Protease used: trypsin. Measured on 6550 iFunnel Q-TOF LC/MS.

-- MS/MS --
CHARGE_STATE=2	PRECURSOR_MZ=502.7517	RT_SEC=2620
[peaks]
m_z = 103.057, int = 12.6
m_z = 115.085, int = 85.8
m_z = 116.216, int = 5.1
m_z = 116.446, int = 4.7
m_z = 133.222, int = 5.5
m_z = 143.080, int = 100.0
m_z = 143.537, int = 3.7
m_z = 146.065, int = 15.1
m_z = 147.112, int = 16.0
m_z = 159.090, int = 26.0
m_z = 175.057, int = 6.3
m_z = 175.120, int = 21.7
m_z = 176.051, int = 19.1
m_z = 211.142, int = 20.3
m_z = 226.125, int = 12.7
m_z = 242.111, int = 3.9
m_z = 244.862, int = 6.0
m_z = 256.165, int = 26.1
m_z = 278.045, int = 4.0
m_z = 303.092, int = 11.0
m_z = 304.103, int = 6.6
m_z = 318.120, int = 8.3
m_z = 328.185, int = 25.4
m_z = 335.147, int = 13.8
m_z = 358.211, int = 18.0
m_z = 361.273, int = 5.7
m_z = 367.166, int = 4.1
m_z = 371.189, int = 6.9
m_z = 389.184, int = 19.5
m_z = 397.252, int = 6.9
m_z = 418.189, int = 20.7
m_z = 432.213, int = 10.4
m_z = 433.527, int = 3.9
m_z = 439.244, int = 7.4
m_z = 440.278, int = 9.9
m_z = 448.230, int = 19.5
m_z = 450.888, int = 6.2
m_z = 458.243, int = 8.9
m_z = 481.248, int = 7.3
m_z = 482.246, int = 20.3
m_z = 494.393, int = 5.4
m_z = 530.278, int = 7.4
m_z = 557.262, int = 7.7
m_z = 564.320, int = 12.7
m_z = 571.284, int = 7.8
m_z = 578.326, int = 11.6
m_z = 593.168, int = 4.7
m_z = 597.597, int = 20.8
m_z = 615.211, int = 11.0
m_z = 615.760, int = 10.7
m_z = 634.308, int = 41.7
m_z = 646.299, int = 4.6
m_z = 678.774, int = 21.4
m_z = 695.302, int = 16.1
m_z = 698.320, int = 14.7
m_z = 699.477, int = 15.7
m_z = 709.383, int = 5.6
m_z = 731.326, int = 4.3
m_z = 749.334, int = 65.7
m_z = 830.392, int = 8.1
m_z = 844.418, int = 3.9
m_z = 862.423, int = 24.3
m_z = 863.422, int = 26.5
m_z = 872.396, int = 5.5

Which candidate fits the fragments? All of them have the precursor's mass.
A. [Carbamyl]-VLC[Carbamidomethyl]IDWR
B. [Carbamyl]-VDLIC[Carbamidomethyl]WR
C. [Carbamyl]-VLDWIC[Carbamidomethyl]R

It's C: [Carbamyl]-VLDWIC[Carbamidomethyl]R. Count the b and y ions that match: 6 for A, 6 for B and 11 for C.

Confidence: 0.85
Peak annotations: y1 175.120; y2 335.147; y3 448.230; y4 634.308; y5 749.334; y6 862.423; b1 143.080; b2 256.165; b3 371.189; b4 557.262; b6 830.392; y2-NH3 318.120; y5-H2O 731.326; y6-H2O 844.418; a1 115.085; Imm-W 159.090; y6 isotope 863.422